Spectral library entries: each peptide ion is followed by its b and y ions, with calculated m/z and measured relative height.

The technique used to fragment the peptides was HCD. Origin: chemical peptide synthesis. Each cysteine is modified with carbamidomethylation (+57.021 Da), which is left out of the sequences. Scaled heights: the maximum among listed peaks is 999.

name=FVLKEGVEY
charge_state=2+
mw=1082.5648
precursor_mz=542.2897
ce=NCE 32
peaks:
182.081;739 [y1]
247.144;529 [b2]
311.124;80 [y2]
360.228;60 [b3]
488.323;20 [b4]
596.256;80 [y5]
617.366;70 [b5]
674.387;140 [b6]
724.351;280 [y6]
773.456;170 [b7]
837.435;999 [y7]
902.498;110 [b8]
936.504;100 [y8]

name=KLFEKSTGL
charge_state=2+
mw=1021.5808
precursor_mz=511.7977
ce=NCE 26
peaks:
132.102;40 [y1]
189.123;70 [y2]
242.186;150 [b2]
290.171;40 [y3]
377.203;40 [y4]
389.255;50 [b3]
391.208;20 [y7(2+)]
417.740;50 [b7(2+)]
446.250;30 [b8(2+)]
447.750;10 [y8(2+)]
505.298;150 [y5]
518.297;90 [b4]
634.341;180 [y6]
646.392;70 [b5]
733.424;40 [b6]
781.409;999 [y7]
834.472;40 [b7]
891.493;30 [b8]
894.493;669 [y8]

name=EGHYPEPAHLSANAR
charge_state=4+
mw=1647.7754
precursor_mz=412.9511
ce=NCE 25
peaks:
175.119;120 [y1]
246.156;80 [y2]
312.839;110 [y9(3+)]
324.130;60 [b3]
340.151;20 [b9(3+)]
360.199;170 [y3]
384.709;440 [y7(2+)]
388.204;50 [y11(3+)]
420.228;230 [y8(2+)]
431.236;90 [y4]
441.193;280 [b8(2+)]
468.754;999 [y9(2+)]
487.194;90 [b4]
507.252;50 [y14(3+)]
518.268;420 [y5]
581.802;30 [y11(2+)]
584.246;50 [b5]
631.352;280 [y6]
768.411;50 [y7]
839.448;30 [y8]
881.379;20 [b8]